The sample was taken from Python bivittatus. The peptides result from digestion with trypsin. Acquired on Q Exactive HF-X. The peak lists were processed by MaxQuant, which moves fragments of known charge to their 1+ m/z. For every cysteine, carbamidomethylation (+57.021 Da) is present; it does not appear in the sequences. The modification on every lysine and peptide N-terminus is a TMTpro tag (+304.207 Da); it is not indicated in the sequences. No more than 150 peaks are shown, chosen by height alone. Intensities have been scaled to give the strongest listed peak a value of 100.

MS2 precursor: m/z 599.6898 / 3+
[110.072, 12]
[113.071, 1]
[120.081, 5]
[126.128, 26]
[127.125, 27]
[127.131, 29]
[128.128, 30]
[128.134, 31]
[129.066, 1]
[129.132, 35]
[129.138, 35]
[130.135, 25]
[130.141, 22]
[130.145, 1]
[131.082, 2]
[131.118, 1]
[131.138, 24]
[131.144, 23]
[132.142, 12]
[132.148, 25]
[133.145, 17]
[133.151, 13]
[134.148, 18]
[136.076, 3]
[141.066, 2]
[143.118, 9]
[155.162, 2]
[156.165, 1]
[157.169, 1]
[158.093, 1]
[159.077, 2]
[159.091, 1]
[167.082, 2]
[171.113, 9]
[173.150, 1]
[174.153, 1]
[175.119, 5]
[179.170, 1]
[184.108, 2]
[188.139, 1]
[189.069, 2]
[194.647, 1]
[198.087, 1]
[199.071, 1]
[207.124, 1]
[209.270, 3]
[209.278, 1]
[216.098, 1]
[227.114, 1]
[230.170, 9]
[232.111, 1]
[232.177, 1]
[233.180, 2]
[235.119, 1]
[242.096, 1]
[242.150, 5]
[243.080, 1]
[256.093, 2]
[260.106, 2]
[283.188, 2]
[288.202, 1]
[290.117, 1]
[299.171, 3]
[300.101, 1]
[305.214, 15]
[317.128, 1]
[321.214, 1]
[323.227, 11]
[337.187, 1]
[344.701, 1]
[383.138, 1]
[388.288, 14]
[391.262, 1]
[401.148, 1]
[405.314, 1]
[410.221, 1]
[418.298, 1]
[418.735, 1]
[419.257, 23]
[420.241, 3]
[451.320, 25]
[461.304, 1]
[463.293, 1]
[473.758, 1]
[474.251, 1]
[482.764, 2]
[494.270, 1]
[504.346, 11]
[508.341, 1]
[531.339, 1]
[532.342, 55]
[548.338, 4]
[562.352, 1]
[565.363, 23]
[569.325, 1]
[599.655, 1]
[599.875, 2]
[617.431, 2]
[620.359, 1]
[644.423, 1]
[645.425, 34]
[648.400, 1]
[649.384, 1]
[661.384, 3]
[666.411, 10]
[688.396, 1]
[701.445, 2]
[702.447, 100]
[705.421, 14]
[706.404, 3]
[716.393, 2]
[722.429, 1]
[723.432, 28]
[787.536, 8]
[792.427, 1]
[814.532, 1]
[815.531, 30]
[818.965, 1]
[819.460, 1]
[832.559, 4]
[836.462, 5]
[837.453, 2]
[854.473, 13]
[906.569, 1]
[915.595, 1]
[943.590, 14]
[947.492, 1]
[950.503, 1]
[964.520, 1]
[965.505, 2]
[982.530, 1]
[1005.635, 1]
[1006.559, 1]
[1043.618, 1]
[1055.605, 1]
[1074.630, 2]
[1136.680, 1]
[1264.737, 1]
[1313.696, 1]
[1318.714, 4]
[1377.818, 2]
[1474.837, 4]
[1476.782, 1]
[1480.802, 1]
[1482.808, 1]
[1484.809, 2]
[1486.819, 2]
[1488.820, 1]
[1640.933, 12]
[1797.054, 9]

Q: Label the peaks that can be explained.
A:
y(1)	451.320
y(2)	565.363
y(2) 2+	283.188
y(3)	666.411
y(4)	723.432
y(5)	854.473
y(6)	982.530
b(1)	419.257
b(2)	532.342
b(3)	645.425
b(4)	702.447
b(5)	815.531
b(6)	943.590
b(7)	1074.630
y(2)-NH3	548.338
y(3)-H2O	648.400
y(3)-NH3	649.384
y(4)-H2O	705.421
y(4)-NH3	706.404
y(5)-H2O	836.462
y(5)-NH3	837.453
y(5)-H2O 2+	418.735
y(6)-H2O	964.520
y(6)-NH3	965.505
y(6)-H2O 2+	482.764
a(1)	391.262
a(2)	504.346
a(3)	617.431
a(5)	787.536
a(6)	915.595
parent	1797.054
int GT-CO	131.082
int GT-H2O	141.066
int IG-CO	143.118
int GT	159.077
int IG	171.113
int MG	189.069
int TN-H2O	198.087
int TN	216.098
int QM-CO	232.111
int LQ	242.150
int QM	260.106
int MGT	290.117
int GLQ	299.171
int QMG	317.128
tag ion	305.214
reporter ion	126.128
reporter ion	127.125
reporter ion	127.131
reporter ion	128.128
reporter ion	128.134
reporter ion	129.132
reporter ion	129.138
reporter ion	130.135
reporter ion	130.141
reporter ion	130.145
reporter ion	131.138
reporter ion	131.144
reporter ion	132.142
reporter ion	132.148
reporter ion	133.145
reporter ion	133.151
reporter ion	134.148

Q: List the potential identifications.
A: NIIGLQMGTNK
Estimated confidence: 99%

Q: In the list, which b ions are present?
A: b1, b2, b3, b4, b5, b6 and b7.

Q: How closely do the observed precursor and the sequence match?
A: Calculated m/z 599.6898 implies an error of 0.0 ppm.

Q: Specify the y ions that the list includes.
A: y1, y2, y3, y4, y5 and y6.